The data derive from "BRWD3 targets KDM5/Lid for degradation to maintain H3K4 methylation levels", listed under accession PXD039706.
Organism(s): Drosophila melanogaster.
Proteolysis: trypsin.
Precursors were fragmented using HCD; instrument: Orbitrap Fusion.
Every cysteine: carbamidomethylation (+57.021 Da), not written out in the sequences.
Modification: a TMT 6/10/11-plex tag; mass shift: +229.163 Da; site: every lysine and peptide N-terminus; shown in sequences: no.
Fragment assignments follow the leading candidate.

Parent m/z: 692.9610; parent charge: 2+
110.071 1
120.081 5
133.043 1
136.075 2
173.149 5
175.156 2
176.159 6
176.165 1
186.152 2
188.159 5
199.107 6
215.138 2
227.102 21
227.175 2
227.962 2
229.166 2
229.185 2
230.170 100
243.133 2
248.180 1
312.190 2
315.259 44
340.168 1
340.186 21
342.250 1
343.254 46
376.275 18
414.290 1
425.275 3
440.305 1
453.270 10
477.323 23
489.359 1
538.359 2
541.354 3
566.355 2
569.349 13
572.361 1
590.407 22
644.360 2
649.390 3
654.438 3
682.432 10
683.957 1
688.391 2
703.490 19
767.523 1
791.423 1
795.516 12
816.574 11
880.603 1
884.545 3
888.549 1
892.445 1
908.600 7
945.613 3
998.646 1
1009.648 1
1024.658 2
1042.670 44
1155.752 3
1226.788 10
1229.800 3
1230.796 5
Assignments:
PE-CO internal 199.107
IT internal 215.138
PE internal 227.102
II internal 227.175
intact tag 230.170
EI internal 243.133
a1 315.259
PEI internal 340.186
b1 343.254
y1 376.275
b2 440.305
PEII internal 453.270
y2 477.323
a3 541.354
PEIII internal 566.355
b3 569.349
y3 590.407
a4 654.438
b4 682.432
precursor-H2O++ 683.957
y4 703.490
a5 767.523
b5 795.516
y5 816.574
a6 880.603
b6 908.600
y6 945.613
b7 1009.648
y7-H2O 1024.658
y7 1042.670
Proposed sequence: LPEIIITK
Assignment confidence: high
Chemical formula: C60[13C]8H119N11[15N]2O16
Theoretical neutral mass: 1383.9107 Da
Error: -2.3 ppm
Bond coverage: 7 of 7
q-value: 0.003
Species: Drosophila melanogaster